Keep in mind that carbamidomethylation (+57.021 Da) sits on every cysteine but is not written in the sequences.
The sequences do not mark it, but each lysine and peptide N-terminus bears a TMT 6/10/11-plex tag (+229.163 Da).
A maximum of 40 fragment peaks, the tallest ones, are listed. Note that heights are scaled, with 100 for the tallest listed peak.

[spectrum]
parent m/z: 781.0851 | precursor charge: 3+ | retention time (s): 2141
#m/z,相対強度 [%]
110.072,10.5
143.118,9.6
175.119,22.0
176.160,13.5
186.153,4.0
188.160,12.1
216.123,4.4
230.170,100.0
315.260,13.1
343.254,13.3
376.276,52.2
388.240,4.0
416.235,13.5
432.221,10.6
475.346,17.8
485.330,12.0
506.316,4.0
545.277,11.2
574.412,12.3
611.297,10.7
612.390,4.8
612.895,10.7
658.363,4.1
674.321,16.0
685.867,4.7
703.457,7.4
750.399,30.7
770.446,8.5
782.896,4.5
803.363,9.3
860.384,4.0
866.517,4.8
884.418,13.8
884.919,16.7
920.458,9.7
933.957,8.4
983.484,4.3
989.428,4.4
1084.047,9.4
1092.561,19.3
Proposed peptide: GEEEEGEEKYEVVK
Probability correct: 99%
Theoretical neutral mass: 2340.2305 Da; Error: +1.3 ppm; Intensity explained: 56%; Bond coverage: 12 of 13; From protein: Zinc finger protein 771 (Znf771, Q8BJ90); Residues: 25-38; Protein's organism: Mus musculus; Neutral mass: 2340.233 Da; Order not shown by the fragments: G1-E2
Peak annotations:
intact tag: 230.170
y1: 376.276
a2: 388.240
b2: 416.235
y2: 475.346
b3: 545.277
y3: 574.412
y6++: 612.390
b4: 674.321
y4: 703.457
b5: 803.363
b6: 860.384
y5: 866.517
b11++: 884.418
b11++ isotope: 884.919
b12++: 933.957
b13++: 983.484
b7: 989.428

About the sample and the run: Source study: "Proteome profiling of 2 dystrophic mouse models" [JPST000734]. Source species: Mus musculus. Recorded for this sample: strain: C57BL/6 background; material: tibialis anterior muscle; health: mixed: healthy and Duchenne muscular dystrophy models; time: 16 weeks of age; multiplexed genotypes: wild type, mdx, mdx52 (3 mice each); fraction: IEF fraction 28. Enzyme: trypsin. Acquisition details: instrument Q Exactive, fragmentation HCD.